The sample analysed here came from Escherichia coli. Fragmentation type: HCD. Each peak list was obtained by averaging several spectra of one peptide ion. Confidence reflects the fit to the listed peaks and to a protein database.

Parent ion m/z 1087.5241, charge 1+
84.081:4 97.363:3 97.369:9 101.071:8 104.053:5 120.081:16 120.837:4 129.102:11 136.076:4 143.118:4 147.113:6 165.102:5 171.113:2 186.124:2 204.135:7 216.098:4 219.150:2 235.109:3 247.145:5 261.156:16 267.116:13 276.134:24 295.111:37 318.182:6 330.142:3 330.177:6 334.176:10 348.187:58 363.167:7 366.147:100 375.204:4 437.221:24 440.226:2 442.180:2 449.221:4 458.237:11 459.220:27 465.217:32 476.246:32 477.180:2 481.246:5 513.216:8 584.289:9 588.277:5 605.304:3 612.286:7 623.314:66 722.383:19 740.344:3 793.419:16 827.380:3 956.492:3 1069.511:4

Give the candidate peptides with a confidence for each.
MYAVFQSGGK
Estimated probability: 99%
Also possible: none found

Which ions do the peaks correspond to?
147.113 = y1; 204.135 = y2; 261.156 = y3; 348.187 = y4; 476.246 = y5; 623.314 = y6; 722.383 = y7; 793.419 = y8; 956.492 = y9; 295.111 = b2; 366.147 = b3; 465.217 = b4; 612.286 = b5; 740.344 = b6; 827.380 = b7; 129.102 = y1-H2O; 186.124 = y2-H2O; 330.177 = y4-H2O; 458.237 = y5-H2O; 459.220 = y5-NH3; 605.304 = y6-H2O; 267.116 = a2; 437.221 = a4; 584.289 = a5; 1069.511 = precursor-H2O; 143.118 = internal AV-CO; 171.113 = internal AV; 216.098 = internal QS; 219.150 = internal VF-CO; 235.109 = internal YA; 247.145 = internal VF; 276.134 = internal FQ; 318.182 = internal AVF; 330.142 = internal QSGG; 334.176 = internal YAV; 363.167 = internal FQS; 375.204 = internal VFQ; 481.246 = internal YAVF; 84.081 = immonium K-NH3; 101.071 = immonium Q; 104.053 = immonium M; 120.081 = immonium F; 136.076 = immonium Y

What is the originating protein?
Large ribosomal subunit protein bL21 (rplU, P0AG48), residues 1 to 10.

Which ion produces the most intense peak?
m/z: 366.147 | Ion: b3 | Description: the first 3 residues (MYA), charge 1+